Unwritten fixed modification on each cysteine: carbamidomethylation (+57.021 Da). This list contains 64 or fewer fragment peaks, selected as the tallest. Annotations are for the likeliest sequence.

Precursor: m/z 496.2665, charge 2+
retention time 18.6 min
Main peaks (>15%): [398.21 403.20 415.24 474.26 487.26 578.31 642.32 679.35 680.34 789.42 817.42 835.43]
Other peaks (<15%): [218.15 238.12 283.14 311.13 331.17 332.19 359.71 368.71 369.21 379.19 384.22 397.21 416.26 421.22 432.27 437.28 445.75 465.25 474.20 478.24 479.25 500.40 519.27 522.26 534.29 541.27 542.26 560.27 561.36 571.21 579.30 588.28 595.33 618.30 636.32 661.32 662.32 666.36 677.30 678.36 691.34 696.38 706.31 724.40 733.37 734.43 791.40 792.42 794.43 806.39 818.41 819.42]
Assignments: 432.27 y3 +TRR; 595.33 y4 +Y; 696.38 y5 +T; 397.21 b4; 560.27 b5 +Y; 661.32 b6 +T; 817.42 b7 +R; 415.24 y3-NH3; 578.31 y4-NH3; 678.36 y5-H2O; 679.35 y5-NH3; 379.19 b4-H2O; 542.26 b5-H2O; 487.26 precursor-H2O²⁺; 421.22 int(YTR); 479.25 int(LTYT); 522.26 int(TYTR)
Rank 1: (pyro)-QALTYTRR
How sure: 0.99
Modified residues: cyclisation to pyroglutamate on the N-terminus | Molecular formula: C43H70N14O13 | Mass error: -6.3 ppm | Explained intensity: 37% | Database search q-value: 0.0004 | Source protein: Tapemeasure protein (22, Q9B099) | Residues: 816-823 | Neutral mass: 990.518 Da

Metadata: Sample from Mycobacterium phage Bxb1. Conditions of this sample: material: purified phage particles; extract: SDS lysate, S-trap tryptic digest. Protein digestion was performed with trypsin. The measurements were made on timsTOF Pro 2.